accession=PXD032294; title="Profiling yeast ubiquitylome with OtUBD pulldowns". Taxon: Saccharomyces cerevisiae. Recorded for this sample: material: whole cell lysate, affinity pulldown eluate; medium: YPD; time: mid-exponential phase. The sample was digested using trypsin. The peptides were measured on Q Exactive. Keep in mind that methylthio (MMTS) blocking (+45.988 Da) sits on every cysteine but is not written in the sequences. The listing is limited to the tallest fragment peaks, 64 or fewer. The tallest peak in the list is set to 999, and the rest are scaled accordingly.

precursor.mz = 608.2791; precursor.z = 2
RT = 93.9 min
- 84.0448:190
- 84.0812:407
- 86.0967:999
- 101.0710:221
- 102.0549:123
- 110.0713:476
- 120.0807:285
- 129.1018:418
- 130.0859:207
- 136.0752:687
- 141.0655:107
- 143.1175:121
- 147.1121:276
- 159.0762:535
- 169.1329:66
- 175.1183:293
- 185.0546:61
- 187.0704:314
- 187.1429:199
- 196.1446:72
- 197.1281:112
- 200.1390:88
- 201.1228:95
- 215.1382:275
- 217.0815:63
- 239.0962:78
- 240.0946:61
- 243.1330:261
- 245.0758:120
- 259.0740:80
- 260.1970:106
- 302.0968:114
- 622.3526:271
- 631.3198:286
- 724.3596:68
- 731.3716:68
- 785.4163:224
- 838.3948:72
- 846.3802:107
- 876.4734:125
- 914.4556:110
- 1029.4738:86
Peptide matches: {"DADEYSFQLK": 0.99}
PTMs: none; Chemical formula: C54H78N12O20; Bond coverage: 6 of 9; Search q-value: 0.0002; Protein match: Protein phosphatase 2C homolog 7, mitochondrial (PTC7, P38797); Location: 246-255; Measured neutral mass: 1214.544 Da
Fragment annotation:
  147.1121 y1 +K
  260.1970 y2 +L
  622.3526 y5 +SFQ
  785.4163 y6 +Y
  914.4556 y7 +E
  187.0704 b2 +DA
  302.0968 b3 +D
  129.1018 y1-H2O
  130.0859 y1-NH3
  159.0762 a2
  217.0815 int(DE-CO)
  245.0758 int(DE)
  84.0448 Imm-E-H2O
  84.0812 Imm-K-NH3
  86.0967 Imm-L/I
  101.0710 Imm-Q
  102.0549 Imm-E
  120.0807 Imm-F
  136.0752 Imm-Y